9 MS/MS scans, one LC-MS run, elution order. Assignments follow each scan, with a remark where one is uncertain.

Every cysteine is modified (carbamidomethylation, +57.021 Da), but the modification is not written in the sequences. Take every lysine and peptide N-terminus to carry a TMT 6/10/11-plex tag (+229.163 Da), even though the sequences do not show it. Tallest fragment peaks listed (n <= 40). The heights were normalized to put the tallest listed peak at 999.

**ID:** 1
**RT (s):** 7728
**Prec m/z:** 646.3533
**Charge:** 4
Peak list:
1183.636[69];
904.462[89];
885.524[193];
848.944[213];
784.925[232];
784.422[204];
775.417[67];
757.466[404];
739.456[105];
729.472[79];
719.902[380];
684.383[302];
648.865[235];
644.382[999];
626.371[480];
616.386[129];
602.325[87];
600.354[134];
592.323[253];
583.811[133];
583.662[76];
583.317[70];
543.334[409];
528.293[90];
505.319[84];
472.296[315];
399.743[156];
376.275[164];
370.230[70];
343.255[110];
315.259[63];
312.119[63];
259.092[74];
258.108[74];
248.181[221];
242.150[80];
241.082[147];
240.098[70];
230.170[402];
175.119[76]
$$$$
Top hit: LEATLQEEAAIQQEHREK picked at isotope +1 (confidence 99%)
Cleavages seen: 15 of 17 | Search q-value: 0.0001 | Measured neutral mass: 2581.384 Da (M+1 peak)
Explained peaks: tag ion at 230.170 | internal QE-H2O at 240.098 | internal EE-H2O at 241.082 | internal LQ at 242.150 | internal QE at 258.108 | internal EE at 259.092 | a1 at 315.259 | b1 at 343.255 | y1 at 376.275 | y4++ at 399.743 | b2 at 472.296 | y2 at 505.319 | y6++ at 528.293 | b3 at 543.334 | y7-H2O++ at 583.317 | y7-NH3++ at 583.811 | y7++ at 592.323 | a4 at 616.386 | b4-H2O at 626.371 | b4 at 644.382 | y8++ at 648.865 | y9++ at 684.383 | y10++ at 719.902 | a5 at 729.472 | b5-H2O at 739.456 | b5 at 757.466 | y11-H2O++ at 775.417 | y11++ at 784.422 | y11++ isotope at 784.925 | y12++ at 848.944 | b6 at 885.524 | y13-NH3++ at 904.462 | y7 at 1183.636

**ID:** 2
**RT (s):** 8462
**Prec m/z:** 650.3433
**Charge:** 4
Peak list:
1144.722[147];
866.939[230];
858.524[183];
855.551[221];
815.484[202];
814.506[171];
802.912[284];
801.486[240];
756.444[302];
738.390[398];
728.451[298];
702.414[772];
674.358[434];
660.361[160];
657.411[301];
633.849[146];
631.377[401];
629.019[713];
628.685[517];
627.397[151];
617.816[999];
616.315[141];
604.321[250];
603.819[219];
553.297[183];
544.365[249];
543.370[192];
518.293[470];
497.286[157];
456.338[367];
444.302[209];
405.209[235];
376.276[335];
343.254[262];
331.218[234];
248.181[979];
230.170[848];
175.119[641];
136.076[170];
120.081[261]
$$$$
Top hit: NAVLEHM[Oxidation]EELQEQVALLTER picked at isotope +1 (confidence 90%)
Cleavages seen: 8 of 19 | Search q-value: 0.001 | Measured neutral mass: 2597.344 Da (M+1 peak)
Explained peaks: y1 at 175.119 | tag ion at 230.170 | y3 at 405.209 | y4 at 518.293 | b4 at 627.397 | y5 at 631.377 | y6 at 702.414 | a5 at 728.451 | b5 at 756.444 | y7 at 801.486

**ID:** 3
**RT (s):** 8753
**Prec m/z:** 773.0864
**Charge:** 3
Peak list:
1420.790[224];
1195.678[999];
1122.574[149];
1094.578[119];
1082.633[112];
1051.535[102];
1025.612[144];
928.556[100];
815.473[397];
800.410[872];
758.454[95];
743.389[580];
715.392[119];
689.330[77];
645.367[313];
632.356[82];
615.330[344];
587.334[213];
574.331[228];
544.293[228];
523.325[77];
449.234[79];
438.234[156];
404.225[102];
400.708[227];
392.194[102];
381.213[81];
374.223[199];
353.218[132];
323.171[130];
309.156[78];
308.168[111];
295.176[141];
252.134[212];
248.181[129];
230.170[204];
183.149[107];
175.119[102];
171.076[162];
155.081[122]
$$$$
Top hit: GSP[Oxidation]GAQGPPGAP[Oxidation]GPLGIAGITGAR (confidence 75%)
Measured neutral mass: 2316.237 Da
Explained peaks: internal GP at 155.081 | internal P[Oxidation]G at 171.076 | y1 at 175.119 | tag ion at 230.170 | internal GPP at 252.134 | internal GPPG at 309.156 | internal PPGA at 323.171 | b2 at 374.223 | internal P[Oxidation]GPL at 381.213 | y4 at 404.225 | internal P[Oxidation]GPLG at 438.234 | b4 at 544.293 | y6 at 574.331 | a5 at 587.334 | b5 at 615.330 | y7 at 645.367 | a6 at 715.392 | b6 at 743.389 | y8 at 758.454 | b7 at 800.410 | y9 at 815.473 | y10 at 928.556 | y11 at 1025.612 | b10 at 1051.535 | y12 at 1082.633 | a11 at 1094.578 | b11 at 1122.574 | y13 at 1195.678 | y16 at 1420.790

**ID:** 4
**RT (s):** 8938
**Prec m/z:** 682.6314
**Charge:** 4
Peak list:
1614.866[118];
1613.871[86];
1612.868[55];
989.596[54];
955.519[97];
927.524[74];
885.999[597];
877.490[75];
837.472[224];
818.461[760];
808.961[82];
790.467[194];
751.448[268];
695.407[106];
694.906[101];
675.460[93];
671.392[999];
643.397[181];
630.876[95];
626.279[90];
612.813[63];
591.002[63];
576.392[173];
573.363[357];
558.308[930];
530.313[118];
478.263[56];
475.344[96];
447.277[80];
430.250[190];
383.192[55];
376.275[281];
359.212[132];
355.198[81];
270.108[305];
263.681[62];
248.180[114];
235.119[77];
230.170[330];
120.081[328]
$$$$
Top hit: EAQLFHPGDLQDLSNRVTVK picked at isotope +2 (confidence 99%)
Cleavages seen: 16 of 19 | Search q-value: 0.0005 | Measured neutral mass: 2726.496 Da (M+2 peak)
Explained peaks: imm(F) at 120.081 | tag ion at 230.170 | internal HP at 235.119 | internal PGD at 270.108 | b1 at 359.212 | y1 at 376.275 | internal PGDL at 383.192 | b2 at 430.250 | y2 at 475.344 | b6++ at 478.263 | a3 at 530.313 | b3 at 558.308 | y8++ at 573.363 | y3 at 576.392 | y14+++ at 591.002 | b9++ at 612.813 | internal PGDLQD at 626.279 | y9++ at 630.876 | a4 at 643.397 | b4 at 671.392 | y4 at 675.460 | y10++ at 694.906 | y10++ isotope at 695.407 | y11++ at 751.448 | a5 at 790.467 | y12++ at 808.961 | b5 at 818.461 | y13++ at 837.472 | y14-NH3++ at 877.490 | y14++ at 885.999 | a6 at 927.524 | b6 at 955.519

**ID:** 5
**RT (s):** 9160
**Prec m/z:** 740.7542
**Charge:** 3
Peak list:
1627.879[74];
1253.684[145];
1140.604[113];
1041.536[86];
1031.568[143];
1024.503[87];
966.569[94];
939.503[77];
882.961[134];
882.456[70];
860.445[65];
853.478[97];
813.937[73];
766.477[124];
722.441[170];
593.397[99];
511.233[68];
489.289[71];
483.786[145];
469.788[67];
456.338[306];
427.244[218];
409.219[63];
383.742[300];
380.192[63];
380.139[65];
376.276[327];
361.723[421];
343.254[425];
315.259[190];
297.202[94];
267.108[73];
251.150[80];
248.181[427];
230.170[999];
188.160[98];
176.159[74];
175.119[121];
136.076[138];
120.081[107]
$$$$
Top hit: LLHEMILVCDAYRK picked at isotope +1 (confidence 99%)
Cleavages seen: 10 of 13 | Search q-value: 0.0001 | Measured neutral mass: 2219.241 Da (M+1 peak)
Explained peaks: imm(Y) at 136.076 | tag ion at 230.170 | internal LH at 251.150 | internal HE at 267.108 | b3++ at 297.202 | a1 at 315.259 | b1 at 343.254 | b4++ at 361.723 | y1 at 376.276 | internal LHE at 380.192 | y4++ at 383.742 | b5++ at 427.244 | b2 at 456.338 | b6++ at 483.786 | internal LHEM at 511.233 | b3 at 593.397 | b4 at 722.441 | y4 at 766.477 | y11++ at 813.937 | b5 at 853.478 | y12++ at 882.456 | y12++ isotope at 882.961 | b6 at 966.569 | y6-NH3 at 1024.503 | y6 at 1041.536 | y7 at 1140.604 | y8 at 1253.684

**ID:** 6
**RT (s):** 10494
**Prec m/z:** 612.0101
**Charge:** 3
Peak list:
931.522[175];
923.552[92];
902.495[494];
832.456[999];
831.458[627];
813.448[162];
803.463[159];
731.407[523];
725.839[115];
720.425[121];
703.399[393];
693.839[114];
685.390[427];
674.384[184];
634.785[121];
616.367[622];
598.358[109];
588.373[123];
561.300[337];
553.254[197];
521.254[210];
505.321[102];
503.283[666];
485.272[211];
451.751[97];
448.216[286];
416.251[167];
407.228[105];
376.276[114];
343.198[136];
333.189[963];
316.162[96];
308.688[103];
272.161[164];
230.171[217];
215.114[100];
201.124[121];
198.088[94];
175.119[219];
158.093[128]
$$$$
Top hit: WSLSQAVTGLIDTGR picked at isotope +1 (confidence 99%)
Cleavages seen: 13 of 14 | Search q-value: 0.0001 | Measured neutral mass: 1833.008 Da (M+1 peak)
Explained peaks: y1-NH3 at 158.093 | y1 at 175.119 | internal SL at 201.124 | y2-NH3 at 215.114 | tag ion at 230.171 | internal AVT at 272.161 | y3-NH3 at 316.162 | y3 at 333.189 | b1 at 416.251 | y4 at 448.216 | b2-H2O at 485.272 | b2 at 503.283 | y5 at 561.300 | a3 at 588.373 | b3-H2O at 598.358 | b3 at 616.367 | y6 at 674.384 | b4-H2O at 685.390 | b4 at 703.399 | y7 at 731.407 | a5 at 803.463 | b5-H2O at 813.448 | b5 at 831.458 | y8 at 832.456 | b6 at 902.495 | y9 at 931.522

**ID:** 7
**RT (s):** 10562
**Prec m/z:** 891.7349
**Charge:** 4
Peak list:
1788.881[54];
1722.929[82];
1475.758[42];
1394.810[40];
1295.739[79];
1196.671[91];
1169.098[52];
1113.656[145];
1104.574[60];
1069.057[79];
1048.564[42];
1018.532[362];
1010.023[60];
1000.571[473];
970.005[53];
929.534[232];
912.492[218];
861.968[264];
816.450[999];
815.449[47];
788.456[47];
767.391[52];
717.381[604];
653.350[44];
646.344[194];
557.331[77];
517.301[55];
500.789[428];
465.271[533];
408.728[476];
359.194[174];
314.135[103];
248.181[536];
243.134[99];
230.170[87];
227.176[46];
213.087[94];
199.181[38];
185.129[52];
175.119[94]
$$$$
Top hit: WTEGLISASKAVGWGATVM[Oxidation]VDAADLVVQGR picked at isotope +2 (confidence 55%)
Measured neutral mass: 3562.910 Da (M+2 peak)
Explained peaks: y1 at 175.119 | tag ion at 230.170 | internal ISAS at 359.194 | b2 at 517.301 | b3 at 646.344 | a5 at 788.456 | b5 at 816.450 | b6 at 929.534

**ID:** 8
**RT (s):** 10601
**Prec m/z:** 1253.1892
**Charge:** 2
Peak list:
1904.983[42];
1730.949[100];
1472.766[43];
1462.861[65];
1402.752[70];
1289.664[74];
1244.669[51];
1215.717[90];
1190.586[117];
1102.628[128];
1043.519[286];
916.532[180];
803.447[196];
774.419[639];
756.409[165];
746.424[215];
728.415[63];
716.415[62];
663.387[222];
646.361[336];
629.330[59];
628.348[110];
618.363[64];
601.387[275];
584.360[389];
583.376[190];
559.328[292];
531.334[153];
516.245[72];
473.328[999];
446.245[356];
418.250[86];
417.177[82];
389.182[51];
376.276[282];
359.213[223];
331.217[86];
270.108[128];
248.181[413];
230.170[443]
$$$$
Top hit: ESLSQPGDFVLSVLSDQPK picked at isotope +1 (confidence 99%)
Cleavages seen: 15 of 18 | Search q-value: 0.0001 | Measured neutral mass: 2504.364 Da (M+1 peak)
Explained peaks: tag ion at 230.170 | internal PGD at 270.108 | a1 at 331.217 | b1 at 359.213 | y1 at 376.276 | internal PGDF at 417.177 | a2 at 418.250 | b2 at 446.245 | y2 at 473.328 | internal PGDFV at 516.245 | a3 at 531.334 | b3 at 559.328 | y3-H2O at 583.376 | y3-NH3 at 584.360 | y3 at 601.387 | a4 at 618.363 | b4-H2O at 628.348 | internal PGDFVL at 629.330 | b4 at 646.361 | y4 at 716.415 | a5 at 746.424 | b5-H2O at 756.409 | b5 at 774.419 | y5 at 803.447 | y6 at 916.532 | b8 at 1043.519 | y8 at 1102.628 | b9 at 1190.586 | y9 at 1215.717 | b10 at 1289.664 | b11 at 1402.752 | y14 at 1730.949

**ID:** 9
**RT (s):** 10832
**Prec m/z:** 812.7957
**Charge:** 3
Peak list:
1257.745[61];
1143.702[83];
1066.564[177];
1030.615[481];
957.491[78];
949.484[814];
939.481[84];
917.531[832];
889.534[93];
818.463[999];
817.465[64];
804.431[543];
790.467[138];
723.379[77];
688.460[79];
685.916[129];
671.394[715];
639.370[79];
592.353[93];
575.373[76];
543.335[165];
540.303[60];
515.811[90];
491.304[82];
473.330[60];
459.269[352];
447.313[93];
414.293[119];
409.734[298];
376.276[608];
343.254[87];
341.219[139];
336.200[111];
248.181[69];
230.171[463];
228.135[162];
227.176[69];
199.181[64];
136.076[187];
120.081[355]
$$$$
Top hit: LAEQFVLLNLVYE[Dehydrated]TTDK (confidence 65%); alternatively LAEQFVLLNLVYET[Dehydrated]TDK (confidence 20%)
Too few site-determining ions to place the modification firmly.
Measured neutral mass: 2435.365 Da
Explained peaks for the first candidate: imm(F) at 120.081 | imm(Y) at 136.076 | internal LL-CO at 199.181 | internal LL at 227.176 | internal LN at 228.135 | tag ion at 230.171 | internal LLN at 341.219 | b1 at 343.254 | y1 at 376.276 | b2 at 414.293 | y2 at 491.304 | b3 at 543.335 | y3 at 592.353 | b4 at 671.394 | a5 at 790.467 | y5 at 804.431 | b5 at 818.463 | a6 at 889.534 | b6 at 917.531 | y6-H2O at 949.484 | b7 at 1030.615 | y7 at 1066.564 | b8 at 1143.702 | b9 at 1257.745

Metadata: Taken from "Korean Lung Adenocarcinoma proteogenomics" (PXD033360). Organism(s): Homo sapiens. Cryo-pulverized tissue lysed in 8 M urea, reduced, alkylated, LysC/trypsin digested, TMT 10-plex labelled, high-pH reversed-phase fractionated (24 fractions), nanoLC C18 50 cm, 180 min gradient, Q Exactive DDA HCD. Sample details: material: lung tissue; clinical group: never-smoker lung adenocarcinoma without EGFR or ALK alteration; extract: tryptic peptides, high-pH reversed-phase fraction, global proteome; fraction: 22. Proteins were subjected to digestion with trypsin. The spectra come from Q Exactive, and fragmentation was by HCD.